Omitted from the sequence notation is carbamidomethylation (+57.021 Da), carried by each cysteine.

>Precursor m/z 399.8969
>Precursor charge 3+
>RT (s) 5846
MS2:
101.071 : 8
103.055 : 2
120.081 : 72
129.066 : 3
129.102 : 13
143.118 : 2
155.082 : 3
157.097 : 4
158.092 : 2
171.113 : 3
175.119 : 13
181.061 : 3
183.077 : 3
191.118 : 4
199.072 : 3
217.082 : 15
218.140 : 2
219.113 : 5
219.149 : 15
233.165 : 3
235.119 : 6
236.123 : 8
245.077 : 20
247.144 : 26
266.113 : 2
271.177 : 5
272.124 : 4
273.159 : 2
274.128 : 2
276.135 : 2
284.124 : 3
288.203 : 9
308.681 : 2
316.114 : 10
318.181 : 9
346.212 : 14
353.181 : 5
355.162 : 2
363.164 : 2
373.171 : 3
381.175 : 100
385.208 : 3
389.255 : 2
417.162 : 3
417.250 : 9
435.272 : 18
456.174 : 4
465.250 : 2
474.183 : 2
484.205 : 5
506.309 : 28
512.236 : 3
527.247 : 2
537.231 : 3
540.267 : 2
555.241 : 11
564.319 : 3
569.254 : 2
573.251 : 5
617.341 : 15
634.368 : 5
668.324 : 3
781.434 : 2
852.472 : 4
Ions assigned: 175.119 y1; 288.203 y2; 435.272 y3; 218.140 y3++; 506.309 y4; 634.368 y5; 781.434 y6; 852.472 y7; 247.144 b2; 346.212 b3; 417.250 b4; 564.319 b5; 158.092 y1-NH3; 271.177 y2-NH3; 617.341 y5-NH3; 219.149 a2; 389.255 a4; 143.118 int(VA-CO); 171.113 int(VA); 191.118 int(AF-CO); 219.113 int(AF); 276.135 int(FQ); 318.181 int(FVA); 465.250 int(FVAF); 101.071 Imm-Q; 120.081 Imm-F
Possible peptides:
- VFVAFQAFLR	99%
Mods: none; Elemental formula: C60H88N14O12; Taxon: Homo sapiens; Neutral mass: 1196.669 Da; Order not fixed by the main ion series: V1-F2

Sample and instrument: Species: Homo sapiens. Sample conditions: material: saliva; clinical group: healthy; fraction: 4. Protein digestion was performed with trypsin. Fragmentation was done with HCD.